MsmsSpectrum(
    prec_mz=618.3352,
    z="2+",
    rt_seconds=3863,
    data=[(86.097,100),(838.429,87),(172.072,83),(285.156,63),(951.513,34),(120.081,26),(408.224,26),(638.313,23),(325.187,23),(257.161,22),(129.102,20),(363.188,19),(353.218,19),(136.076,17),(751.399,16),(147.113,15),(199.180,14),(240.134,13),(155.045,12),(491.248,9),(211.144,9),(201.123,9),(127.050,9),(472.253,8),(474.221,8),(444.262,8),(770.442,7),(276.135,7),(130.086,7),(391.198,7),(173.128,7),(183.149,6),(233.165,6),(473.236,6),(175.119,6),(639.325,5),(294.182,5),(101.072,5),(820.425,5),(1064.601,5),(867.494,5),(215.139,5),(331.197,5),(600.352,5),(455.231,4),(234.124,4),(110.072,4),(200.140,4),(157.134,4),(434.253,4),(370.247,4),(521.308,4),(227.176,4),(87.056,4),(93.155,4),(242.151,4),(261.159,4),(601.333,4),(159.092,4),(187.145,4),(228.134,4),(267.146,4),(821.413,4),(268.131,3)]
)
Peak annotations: immonium L/I = 86.097, y7 = 838.429, b2 = 172.072, b3 = 285.156, y8 = 951.513, immonium F = 120.081, y5 = 638.313, a3 = 257.161, y1-H2O = 129.102, y3 = 363.188, y6 = 751.399, y1 = 147.113, LI-CO internal = 199.180, b2-NH3 = 155.045, y4 = 491.248, IS internal = 201.123, y4-NH3 = 474.221, FQ internal = 276.135, y1-NH3 = 130.086, IS-CO internal = 173.128, LF-CO internal = 233.165, y4-H2O = 473.236, immonium Q = 101.072, y7-H2O = 820.425, y9 = 1064.601, NL-CO internal = 200.140, LI internal = 227.176, immonium N = 87.056, LF internal = 261.159, NL internal = 228.134, b3-H2O = 267.146, b3-NH3 = 268.131
Proposed sequence: GNLISLFQTDK - 0.99
Molecular formula: C55H90N14O18
Matched intensity: 73%
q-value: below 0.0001
Observed mass: 1234.656 Da

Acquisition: The sample was sourced from Maribacter sp. MAR_2009_72. Recorded for this sample: strain: MAR_2009_72 (DSM 29384); material: cells; medium: HaHa_100V with 0.3 g/L casamino acids; treatment: galactose; dose: 2 g/L; time: harvest at OD600 0.25. Proteolysis was carried out with trypsin. The mass spectrometer used was Q Exactive HF, with HCD as the fragmentation method.